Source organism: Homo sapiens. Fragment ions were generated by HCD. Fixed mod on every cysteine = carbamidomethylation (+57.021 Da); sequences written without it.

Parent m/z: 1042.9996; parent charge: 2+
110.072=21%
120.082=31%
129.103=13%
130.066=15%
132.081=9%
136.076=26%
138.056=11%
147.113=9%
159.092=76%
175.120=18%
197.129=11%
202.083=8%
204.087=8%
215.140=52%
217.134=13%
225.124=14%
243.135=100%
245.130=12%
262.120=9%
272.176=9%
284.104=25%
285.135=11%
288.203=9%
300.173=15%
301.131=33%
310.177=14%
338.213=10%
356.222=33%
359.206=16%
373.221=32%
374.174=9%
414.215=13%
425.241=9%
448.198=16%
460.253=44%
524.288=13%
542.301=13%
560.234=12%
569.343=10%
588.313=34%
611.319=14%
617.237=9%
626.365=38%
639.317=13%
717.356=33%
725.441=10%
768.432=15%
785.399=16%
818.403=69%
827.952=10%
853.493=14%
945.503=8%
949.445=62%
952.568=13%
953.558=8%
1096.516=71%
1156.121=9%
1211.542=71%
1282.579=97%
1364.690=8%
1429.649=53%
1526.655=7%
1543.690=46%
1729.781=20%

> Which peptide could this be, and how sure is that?
ELIWNFADFMTEQSPTR
Reliability: 99%

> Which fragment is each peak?
| m/z | ion |
|---|---|
| 243.135 | b2 |
| 1282.579 | y11 |
| 159.092 | imm W |
| 1096.516 | y9 |
| 1211.542 | y10 |
| 818.403 | y7 |
| 949.445 | y8 |
| 1429.649 | y12 |
| 215.140 | a2 |
| 1543.690 | y13 |
| 460.253 | y4 |
| 588.313 | y5 |
| 301.131 | int(WN) |
| 717.356 | y6 |
| 356.222 | b3 |
| 373.221 | y3 |
| 120.082 | imm F |
| 1729.781 | y14 |
| 175.120 | y1 |
| 448.198 | int(WNF) |
| 785.399 | b6-H2O |
| 300.173 | int(IW) |
| 225.124 | b2-H2O |
| 639.317 | b5-NH3 |
| 414.215 | int(IWN) |
| 524.288 | b4-H2O |
| 542.301 | b4 |
| 338.213 | b3-H2O |
| 262.120 | int(NF) |
| 272.176 | int(IW-CO) |
| 1526.655 | y13-NH3 |